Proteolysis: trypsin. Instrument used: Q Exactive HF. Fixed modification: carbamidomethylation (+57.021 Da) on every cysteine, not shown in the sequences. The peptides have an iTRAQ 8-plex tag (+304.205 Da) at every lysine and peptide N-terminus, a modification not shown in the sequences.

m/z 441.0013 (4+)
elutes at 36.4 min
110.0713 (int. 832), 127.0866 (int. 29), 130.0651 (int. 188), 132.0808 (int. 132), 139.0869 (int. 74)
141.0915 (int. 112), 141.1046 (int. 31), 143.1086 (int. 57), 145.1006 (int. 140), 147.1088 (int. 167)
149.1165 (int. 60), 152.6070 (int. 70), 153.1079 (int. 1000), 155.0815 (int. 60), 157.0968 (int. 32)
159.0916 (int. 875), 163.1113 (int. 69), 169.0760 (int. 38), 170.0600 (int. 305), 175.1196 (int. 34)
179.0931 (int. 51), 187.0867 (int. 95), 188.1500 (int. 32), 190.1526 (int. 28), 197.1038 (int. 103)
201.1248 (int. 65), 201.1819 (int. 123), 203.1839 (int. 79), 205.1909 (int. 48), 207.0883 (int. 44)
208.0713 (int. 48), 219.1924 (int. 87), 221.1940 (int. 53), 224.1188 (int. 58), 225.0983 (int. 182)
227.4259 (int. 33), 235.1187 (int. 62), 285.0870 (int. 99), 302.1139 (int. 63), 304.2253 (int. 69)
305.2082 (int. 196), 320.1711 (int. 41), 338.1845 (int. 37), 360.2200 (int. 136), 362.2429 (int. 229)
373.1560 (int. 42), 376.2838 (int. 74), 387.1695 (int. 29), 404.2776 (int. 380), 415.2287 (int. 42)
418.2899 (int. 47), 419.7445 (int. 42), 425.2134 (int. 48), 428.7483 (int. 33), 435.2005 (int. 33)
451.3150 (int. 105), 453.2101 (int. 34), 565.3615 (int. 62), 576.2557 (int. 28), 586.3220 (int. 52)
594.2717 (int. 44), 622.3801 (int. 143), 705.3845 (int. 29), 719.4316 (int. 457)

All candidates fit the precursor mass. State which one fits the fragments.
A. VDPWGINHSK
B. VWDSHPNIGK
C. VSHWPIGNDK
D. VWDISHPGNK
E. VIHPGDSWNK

(D)
Per candidate, the matched b and y ions number 2 for A, 4 for B, 2 for C, 9 for D and 4 for E.

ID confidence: 99%
Identified fragments:
- H immonium, 110.0713
- W immonium, 159.0916
- y4(2+), 360.2200
- a1, 376.2838
- b1, 404.2776
- y5(2+), 428.7483
- y1, 451.3150
- int(DISH), 453.2101
- y2, 565.3615
- y8(2+), 586.3220
- y3, 622.3801
- b3, 705.3845
- y4, 719.4316